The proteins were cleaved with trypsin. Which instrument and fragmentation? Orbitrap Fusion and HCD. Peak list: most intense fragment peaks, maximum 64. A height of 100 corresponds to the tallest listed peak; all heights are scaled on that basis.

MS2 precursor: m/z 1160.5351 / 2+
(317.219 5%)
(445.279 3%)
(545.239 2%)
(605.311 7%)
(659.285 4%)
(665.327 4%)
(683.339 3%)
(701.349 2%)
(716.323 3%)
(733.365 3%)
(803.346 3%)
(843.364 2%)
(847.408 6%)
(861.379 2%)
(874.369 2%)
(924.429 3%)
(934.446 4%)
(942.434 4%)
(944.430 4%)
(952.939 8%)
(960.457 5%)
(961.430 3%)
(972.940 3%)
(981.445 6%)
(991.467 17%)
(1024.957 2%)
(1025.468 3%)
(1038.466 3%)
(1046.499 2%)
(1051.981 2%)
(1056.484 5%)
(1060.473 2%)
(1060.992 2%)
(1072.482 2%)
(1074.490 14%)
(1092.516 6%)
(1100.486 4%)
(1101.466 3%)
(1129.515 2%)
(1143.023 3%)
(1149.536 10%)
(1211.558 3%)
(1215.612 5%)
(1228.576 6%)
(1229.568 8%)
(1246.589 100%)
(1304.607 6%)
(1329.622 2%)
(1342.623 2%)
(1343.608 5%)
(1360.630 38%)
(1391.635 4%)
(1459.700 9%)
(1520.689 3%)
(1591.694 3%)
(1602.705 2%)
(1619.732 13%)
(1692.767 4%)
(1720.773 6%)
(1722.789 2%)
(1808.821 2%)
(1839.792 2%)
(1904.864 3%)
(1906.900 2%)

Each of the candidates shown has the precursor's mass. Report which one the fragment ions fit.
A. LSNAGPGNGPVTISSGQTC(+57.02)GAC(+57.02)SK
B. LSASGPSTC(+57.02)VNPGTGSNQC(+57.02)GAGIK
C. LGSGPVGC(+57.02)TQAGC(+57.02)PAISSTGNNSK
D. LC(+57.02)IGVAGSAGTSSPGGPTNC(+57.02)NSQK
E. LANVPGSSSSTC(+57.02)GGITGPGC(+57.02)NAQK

Option: B; peptide: LSASGPSTC(+57.02)VNPGTGSNQC(+57.02)GAGIK. Counting the matched b and y ions gives 1 for A, 25 for B, 0 for C, 0 for D and 0 for E.

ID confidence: 99%
What each peak is: y(13) 1246.589, y(14) 1360.630, y(10) 991.467, b(11) 1074.490, y(16) 1619.732, y(12) 1149.536, y(15) 1459.700, y(19)++ 952.939, y(13)-NH3 1229.568, y(6) 605.311, y(11) 1092.516, y(20)++ 981.445, y(17) 1720.773, b(13) 1228.576, y(8) 847.408, y(3) 317.219, b(11)-H2O 1056.484, y(14)-NH3 1343.608, b(10) 960.457, b(10)-H2O 942.434, int PSTC(+57.02)VN 659.285, y(19)-NH3++ 944.430, y(9) 934.446, y(5) 445.279, b(8)-H2O 683.339, y(7) 733.365, y(21)++ isotope 1025.468, y(20)-NH3++ 972.940, y(19) 1904.864, b(9) 861.379, int PSTC(+57.02)V 545.239, y(22)++ 1060.473, b(8) 701.349, y(16)-NH3 1602.705, a(11) 1046.499, b(9)-H2O 843.364, y(21)++ 1024.957, b(14) 1329.622, y(14)-H2O 1342.623